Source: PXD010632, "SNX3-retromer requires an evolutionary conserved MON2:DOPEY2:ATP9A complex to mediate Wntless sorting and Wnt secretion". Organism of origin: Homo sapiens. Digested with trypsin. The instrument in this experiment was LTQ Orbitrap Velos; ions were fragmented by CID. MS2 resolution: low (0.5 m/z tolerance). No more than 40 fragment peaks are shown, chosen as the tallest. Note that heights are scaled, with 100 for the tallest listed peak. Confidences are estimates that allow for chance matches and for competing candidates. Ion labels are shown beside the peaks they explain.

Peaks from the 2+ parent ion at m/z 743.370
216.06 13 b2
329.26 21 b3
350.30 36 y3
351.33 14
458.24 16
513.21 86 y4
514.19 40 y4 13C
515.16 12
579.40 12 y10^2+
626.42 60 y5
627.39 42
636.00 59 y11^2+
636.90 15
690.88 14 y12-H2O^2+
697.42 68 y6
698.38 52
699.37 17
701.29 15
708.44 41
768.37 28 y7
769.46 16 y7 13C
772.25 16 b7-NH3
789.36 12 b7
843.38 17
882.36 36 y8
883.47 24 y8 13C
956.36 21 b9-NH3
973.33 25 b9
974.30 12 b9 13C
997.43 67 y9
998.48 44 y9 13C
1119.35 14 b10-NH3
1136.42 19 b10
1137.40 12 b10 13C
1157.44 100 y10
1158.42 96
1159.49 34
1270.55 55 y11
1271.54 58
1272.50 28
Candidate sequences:
- SQIC(+57.02)DNAALYAQK(+4.03) - 99%
PTMs: carbamidomethylation on C4 and a SILAC label on K13
Explained intensity: 67%
Bond coverage: 9 of 12
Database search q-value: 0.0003
Organism: Homo sapiens
Neutral mass: 1484.725 Da
Order not fixed by the main ion series: S1-Q2, A11-K13